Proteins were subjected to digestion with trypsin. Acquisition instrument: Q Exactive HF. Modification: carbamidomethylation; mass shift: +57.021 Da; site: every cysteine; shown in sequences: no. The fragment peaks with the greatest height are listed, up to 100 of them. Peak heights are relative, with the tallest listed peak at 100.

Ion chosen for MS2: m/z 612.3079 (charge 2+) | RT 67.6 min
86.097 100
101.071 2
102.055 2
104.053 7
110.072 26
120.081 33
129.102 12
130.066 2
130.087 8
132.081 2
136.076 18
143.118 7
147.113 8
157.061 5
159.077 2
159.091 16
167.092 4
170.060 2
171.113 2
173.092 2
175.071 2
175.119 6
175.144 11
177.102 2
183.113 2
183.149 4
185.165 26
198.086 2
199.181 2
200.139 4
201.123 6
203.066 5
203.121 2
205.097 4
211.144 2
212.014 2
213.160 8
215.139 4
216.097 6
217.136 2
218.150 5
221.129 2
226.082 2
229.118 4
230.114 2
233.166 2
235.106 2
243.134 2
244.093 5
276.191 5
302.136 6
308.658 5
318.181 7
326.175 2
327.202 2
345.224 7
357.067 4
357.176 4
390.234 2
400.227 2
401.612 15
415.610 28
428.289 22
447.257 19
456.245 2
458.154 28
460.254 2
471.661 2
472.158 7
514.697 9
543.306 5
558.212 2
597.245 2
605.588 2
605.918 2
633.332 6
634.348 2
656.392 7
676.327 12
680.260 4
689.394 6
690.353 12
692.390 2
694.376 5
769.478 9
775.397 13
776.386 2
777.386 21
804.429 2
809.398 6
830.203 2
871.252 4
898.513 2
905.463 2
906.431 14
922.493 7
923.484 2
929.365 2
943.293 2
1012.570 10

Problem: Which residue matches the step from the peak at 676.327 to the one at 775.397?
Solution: The gap comes to 99.070. The residue that fits is valine (V), residue mass 99.068.

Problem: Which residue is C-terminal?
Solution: R, arginine.

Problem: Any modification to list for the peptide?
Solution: No reportable modification.

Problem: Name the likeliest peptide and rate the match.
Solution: FGIMVTDDIGR
ID confidence: confident
Competing matches: none

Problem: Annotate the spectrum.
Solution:
- y1, 175.119
- y3, 345.224
- y4, 460.254
- y6, 676.327
- y7, 775.397
- y8, 906.431
- b2, 205.097
- b3, 318.181
- a2, 177.102
- immonium L/I, 86.097
- immonium M, 104.053
- immonium F, 120.081
Likely interfering peptide: LVNELLDPIAK (2+, m/z 612.86): y1 147.113, b2 213.160, y2 218.150, b3 327.202, y4 428.289, b4 456.245, y7 769.478, y9 1012.570